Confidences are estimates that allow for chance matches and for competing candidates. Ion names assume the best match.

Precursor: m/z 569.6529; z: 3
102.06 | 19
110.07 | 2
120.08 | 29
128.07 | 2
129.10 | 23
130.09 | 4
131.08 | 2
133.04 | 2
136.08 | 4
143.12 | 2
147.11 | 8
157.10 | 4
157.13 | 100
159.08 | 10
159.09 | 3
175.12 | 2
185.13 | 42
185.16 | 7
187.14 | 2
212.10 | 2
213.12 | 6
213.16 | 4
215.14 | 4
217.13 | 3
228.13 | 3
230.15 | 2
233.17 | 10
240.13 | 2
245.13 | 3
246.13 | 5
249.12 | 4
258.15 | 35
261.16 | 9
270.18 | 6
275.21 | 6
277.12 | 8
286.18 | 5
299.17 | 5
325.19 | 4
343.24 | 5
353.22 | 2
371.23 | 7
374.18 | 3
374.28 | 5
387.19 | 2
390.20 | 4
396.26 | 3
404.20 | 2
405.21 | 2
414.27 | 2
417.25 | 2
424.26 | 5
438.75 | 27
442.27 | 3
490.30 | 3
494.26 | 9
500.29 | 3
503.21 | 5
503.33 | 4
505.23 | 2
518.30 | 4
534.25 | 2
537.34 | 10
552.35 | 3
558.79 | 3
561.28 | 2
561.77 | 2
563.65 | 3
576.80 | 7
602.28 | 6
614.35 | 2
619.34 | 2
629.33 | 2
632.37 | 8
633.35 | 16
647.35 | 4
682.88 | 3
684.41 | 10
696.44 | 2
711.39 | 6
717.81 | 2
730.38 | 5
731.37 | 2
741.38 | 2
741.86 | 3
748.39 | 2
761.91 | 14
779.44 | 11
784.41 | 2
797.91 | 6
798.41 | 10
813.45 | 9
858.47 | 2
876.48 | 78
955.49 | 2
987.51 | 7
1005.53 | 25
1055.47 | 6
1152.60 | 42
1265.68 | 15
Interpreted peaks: 102.06: immonium E | 120.08: immonium F | 129.10: y1-H2O | 130.09: y1-NH3 | 131.08: int TG-CO | 147.11: y1 | 157.13: a2 | 159.08: int TG | 185.13: b2 | 187.14: int LT-CO | 213.16: int VI | 215.14: int LT | 217.13: int PF-CO | 233.17: int IF-CO | 240.13: int TGV-H2O | 245.13: int PF | 249.12: int FE-CO | 258.15: int TGV | 261.16: int IF | 270.18: int GVI | 275.21: y2 | 277.12: int FE | 286.18: b3 | 325.19: b4-H2O | 371.23: int LTGV | 374.28: y3 | 390.20: int IFE | 414.27: a5 | 417.25: int GVIF | 424.26: b5-H2O | 438.75: y7++ | 442.27: b5 | 494.26: y8-H2O++ | 537.34: b6-H2O | 563.65: p-H2O+++ | 576.80: y9++ | 602.28: int PFEEV | 614.35: y5-H2O | 632.37: y5 | 633.35: y10++ | 682.88: y11++ | 684.41: b7-H2O | 711.39: y12++ | 730.38: int PFEEVK | 761.91: y13++ | 779.44: y6 | 813.45: b8-H2O | 858.47: y7-H2O | 876.48: y7 | 987.51: y8-H2O | 1005.53: y8 | 1152.60: y9 | 1265.68: y10
Best match: ALTGVIFEPFEEVKK (high, 99%)
Calculated monoisotopic mass: 1705.9291 Da; Share of listed intensity explained: 82%; Stretches of unproven order: A1-L2

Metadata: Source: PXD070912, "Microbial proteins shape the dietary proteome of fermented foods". Bead-beating lysis in 5% SDS, S-Trap digestion with trypsin, 1 µg peptides on 75 cm PepMap C18 nanoLC, 140 min gradient, Orbitrap Exploris 480 DDA top-15. Conditions of this sample: material: tempeh; extract: SDS lysate, S-Trap tryptic peptides. The proteins were cleaved with trypsin. Fragmentation: HCD; instrument: Orbitrap Exploris 480.